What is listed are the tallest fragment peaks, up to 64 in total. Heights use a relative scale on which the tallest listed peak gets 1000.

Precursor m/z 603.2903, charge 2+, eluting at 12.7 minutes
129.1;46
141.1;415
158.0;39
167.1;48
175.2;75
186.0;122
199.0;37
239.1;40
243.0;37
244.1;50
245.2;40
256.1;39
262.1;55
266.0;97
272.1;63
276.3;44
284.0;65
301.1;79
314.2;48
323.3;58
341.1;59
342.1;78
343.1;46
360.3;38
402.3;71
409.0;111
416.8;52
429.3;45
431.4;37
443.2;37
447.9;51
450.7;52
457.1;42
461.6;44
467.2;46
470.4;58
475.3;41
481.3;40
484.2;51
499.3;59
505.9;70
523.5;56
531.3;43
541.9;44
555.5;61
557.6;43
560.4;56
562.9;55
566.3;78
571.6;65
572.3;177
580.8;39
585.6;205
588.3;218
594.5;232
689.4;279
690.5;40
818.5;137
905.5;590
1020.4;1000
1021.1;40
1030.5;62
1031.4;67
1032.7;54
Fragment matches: 175.2 y1, 402.3 y3, 531.3 y4, 588.3 y5, 689.4 y6, 818.5 y7, 905.5 y8, 1020.4 y9, 186.0 b1, 301.1 b2, 499.3 b4-H2O, 360.3 a3, 594.5 precursor-H2O++, 690.5 y6 M+1
Call: (cam)-KDSETGENIR, probability 80%; or K(cam)DSETGENIR, probability 10%
The site of the modification is ambiguous.
Species: Homo sapiens | Observed mass: 1204.566 Da

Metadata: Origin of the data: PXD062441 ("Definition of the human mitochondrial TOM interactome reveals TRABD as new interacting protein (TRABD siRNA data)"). Species: Homo sapiens. Conditions of this sample: strain: HEK293 Flp-In T-REx; material: whole cell lysate; medium: SILAC DMEM high glucose with 10% dialyzed FBS; time: 72 h after siRNA transfection; silac mix: TRABD siRNA versus non-targeting siRNA. Digestion enzyme: trypsin. Data were collected with HCD fragmentation on Orbitrap Ascend. Fragments were measured at unit resolution, so match them within 0.5 m/z.